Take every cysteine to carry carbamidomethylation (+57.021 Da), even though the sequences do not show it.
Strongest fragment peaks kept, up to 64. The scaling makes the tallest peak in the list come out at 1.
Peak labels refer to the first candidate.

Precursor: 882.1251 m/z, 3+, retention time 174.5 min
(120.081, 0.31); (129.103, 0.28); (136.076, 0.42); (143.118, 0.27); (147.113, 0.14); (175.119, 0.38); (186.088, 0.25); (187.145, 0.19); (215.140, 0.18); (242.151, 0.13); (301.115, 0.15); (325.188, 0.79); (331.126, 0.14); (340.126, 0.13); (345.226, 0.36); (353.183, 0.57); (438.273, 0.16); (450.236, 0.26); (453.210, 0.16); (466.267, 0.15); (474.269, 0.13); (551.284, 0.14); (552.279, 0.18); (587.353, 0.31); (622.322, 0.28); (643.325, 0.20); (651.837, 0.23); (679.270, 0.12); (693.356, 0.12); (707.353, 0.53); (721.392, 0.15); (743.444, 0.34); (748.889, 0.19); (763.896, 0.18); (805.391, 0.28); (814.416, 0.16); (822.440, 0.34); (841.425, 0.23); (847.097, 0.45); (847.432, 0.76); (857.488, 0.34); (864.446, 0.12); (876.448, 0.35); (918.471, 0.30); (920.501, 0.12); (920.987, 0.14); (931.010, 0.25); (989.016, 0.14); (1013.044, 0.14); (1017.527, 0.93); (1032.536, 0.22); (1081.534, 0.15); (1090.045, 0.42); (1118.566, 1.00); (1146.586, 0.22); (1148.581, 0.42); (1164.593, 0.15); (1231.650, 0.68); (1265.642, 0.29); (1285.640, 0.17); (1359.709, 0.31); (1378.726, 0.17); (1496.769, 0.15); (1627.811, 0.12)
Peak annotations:
175.119 → y1
345.226 → y3
474.269 → y4
587.353 → y5
743.444 → y7
857.488 → y8
1118.566 → y10
1231.650 → y11
1359.709 → y12
1496.769 → y13
748.889 → y13^2
989.016 → y17^2
1032.536 → y18^2
1090.045 → y19^2
1146.586 → y20^2
353.183 → b4
466.267 → b5
805.391 → b8
918.471 → b9
1148.581 → b11
1285.640 → b12
643.325 → b12^2
707.353 → b13^2
763.896 → b14^2
814.416 → b15^2
1081.534 → y19-NH3^2
325.188 → a4
438.273 → a5
876.448 → parent-NH3^3
187.145 → internal LT-CO
215.140 → internal LT
242.151 → internal QL
340.126 → internal DSH
453.210 → internal IDSH
Peptide matches:
- [-17.0265]-QAGLIDSHLVMHQLTCNGVLEGIR (99%)
Mods: cyclisation to pyroglutamate on the N-terminus; Elemental formula: C113H186N34O35S2; Calculated mass: 2643.3261 Da; Precursor mass error: +10.3 ppm; Intensity explained: 58%; Cleavages seen: 17 of 23; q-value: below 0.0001; Measured neutral mass: 2643.353 Da

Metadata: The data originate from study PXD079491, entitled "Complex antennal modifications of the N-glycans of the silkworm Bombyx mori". Biological source: Bombyx mori. Recorded for this sample: extract: HILIC glycopeptide enrichment, trypsin in-solution digest. The peptides come from proteins digested with trypsin. Acquisition details: instrument Q Exactive HF, fragmentation HCD.